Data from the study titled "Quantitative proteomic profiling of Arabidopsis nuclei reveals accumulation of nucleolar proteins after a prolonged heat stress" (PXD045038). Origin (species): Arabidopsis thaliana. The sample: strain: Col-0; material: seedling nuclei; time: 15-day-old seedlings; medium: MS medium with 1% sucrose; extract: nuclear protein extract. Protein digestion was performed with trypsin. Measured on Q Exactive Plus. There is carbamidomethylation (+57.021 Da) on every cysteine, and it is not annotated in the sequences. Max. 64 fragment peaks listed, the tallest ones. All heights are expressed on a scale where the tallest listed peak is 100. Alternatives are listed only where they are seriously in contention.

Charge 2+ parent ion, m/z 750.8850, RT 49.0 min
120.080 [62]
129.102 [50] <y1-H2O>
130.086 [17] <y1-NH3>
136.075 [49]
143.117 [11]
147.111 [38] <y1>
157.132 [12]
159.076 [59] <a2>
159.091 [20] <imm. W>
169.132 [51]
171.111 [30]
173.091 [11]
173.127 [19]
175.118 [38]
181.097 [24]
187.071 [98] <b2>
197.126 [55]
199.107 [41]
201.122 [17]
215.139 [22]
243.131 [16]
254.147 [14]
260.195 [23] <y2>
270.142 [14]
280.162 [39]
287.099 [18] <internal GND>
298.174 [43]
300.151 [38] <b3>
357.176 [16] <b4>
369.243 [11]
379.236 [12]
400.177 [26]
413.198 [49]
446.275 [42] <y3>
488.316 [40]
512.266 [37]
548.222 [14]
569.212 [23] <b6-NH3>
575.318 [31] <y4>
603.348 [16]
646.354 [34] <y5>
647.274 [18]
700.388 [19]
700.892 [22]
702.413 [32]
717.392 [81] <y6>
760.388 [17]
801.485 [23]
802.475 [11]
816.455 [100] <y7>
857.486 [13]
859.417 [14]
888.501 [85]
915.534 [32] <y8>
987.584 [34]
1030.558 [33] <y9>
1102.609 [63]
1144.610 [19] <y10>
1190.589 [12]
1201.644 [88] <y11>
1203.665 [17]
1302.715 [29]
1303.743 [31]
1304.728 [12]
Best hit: DALGNDVVAAEWLK (confident, 99%)
Calculated mass: 1499.7620 Da; Precursor error: -4.4 ppm; Precursor neutral mass: 1499.755 Da
Likely also present: VPTVDVSVVDLTVR/2 at m/z 749.93, with y1 175.118, b2 197.126, b3 298.174, y4 488.316, b5 512.266, y5 603.348, y6 702.413, y7 801.485, y9 987.584, y10 1102.609, y12 1302.715